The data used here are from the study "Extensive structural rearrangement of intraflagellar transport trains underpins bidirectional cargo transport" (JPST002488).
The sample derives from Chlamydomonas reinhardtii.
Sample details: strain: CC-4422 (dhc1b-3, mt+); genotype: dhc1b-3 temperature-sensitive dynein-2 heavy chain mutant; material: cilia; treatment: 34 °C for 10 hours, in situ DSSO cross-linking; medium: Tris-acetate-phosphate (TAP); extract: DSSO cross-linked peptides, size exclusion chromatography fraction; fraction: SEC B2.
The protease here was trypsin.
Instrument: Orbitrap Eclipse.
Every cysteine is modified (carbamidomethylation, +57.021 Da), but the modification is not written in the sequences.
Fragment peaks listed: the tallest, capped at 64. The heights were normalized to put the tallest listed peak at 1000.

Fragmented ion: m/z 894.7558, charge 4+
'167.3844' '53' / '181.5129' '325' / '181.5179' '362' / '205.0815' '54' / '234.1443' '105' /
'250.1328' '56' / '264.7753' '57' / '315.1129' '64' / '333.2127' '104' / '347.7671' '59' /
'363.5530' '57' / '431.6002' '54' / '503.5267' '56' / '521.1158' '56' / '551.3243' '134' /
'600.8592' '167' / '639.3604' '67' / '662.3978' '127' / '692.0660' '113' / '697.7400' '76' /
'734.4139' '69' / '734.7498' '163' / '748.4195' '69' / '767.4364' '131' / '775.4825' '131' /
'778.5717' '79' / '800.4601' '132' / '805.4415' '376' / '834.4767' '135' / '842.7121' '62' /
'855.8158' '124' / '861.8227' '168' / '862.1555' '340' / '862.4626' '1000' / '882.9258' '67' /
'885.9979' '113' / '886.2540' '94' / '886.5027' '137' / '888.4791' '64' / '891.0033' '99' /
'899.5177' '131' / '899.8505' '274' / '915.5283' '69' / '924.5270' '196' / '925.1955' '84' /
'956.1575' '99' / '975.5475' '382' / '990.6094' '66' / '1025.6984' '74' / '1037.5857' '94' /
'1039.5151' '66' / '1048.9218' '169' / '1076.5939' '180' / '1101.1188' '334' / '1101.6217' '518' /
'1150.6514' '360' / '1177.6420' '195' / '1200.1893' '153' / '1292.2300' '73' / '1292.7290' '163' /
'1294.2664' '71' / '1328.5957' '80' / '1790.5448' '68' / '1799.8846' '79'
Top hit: ILQAHVIPSAAVLSSQLTDKQVVTTIGGSNLTVSK
Confidence: 90%
Chemical formula: C157H271N43O51
Matched intensity: 55%
Taxon: Chlamydomonas reinhardtii
Order not fixed by the main ion series: I1-V6, P8-A11, L13-T18, D19-Q21, S29-T32, S34-K35
Fragment matches:
862.46	y9
1101.62	b21 2+ isotope
975.55	y10
805.44	y8
1150.65	b22 2+
1101.12	b21 2+
924.53	b27 3+
1177.64	y12
1076.59	y11
600.86	b12 2+
734.75	b21 3+ isotope
1292.73	b25-NH3 2+
1200.19	b23 2+
551.32	b11 2+
800.46	b23 3+
775.48	b7
767.44	b22 3+
662.40	b6
234.14	y2
333.21	y3
1292.23	b25-H2O 2+
734.41	b21 3+
915.53	b18 2+
748.42	y7